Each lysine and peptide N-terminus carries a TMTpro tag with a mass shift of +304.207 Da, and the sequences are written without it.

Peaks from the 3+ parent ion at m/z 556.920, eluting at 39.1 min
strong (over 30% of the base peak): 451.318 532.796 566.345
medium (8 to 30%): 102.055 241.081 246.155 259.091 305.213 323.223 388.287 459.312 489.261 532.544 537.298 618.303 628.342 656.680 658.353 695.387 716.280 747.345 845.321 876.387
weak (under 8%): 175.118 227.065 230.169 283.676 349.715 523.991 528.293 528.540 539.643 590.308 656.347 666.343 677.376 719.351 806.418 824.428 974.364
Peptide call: S(ph)DEEEEDK
P(correct): 99%
Next best: none in contention
Mods: phosphorylation on S1
Elemental formula: C53[13C]14H108N11[15N]4O31P
Share of listed intensity explained: 53%
Backbone bonds with an ion: 5 of 7
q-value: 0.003
Observed mass: 1667.738 Da
Residues the ladder does not order: S1-E3
Identified fragments: 451.318 y1; 566.345 y2; 283.676 y2++; 695.387 y3; 824.428 y4; 716.280 b3; 845.321 b4; 974.364 b5; 677.376 y3-H2O; 806.418 y4-H2O; 489.261 b2-H3PO4; 618.303 b3-H3PO4; 747.345 b4-H3PO4; 876.387 b5-H3PO4; 241.081 int EE-H2O; 259.091 int EE; 102.055 Imm-E; 305.213 cleaved tag

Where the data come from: Phosphoproteomics runs (pSer/pThr/pTyr) of TMT-labelled multiplexed samples, acquired in several TMT batches, each fractionated before LC-MS. Conditions of this sample: fraction: 1. Digestion protease: trypsin. Acquired with HCD fragmentation.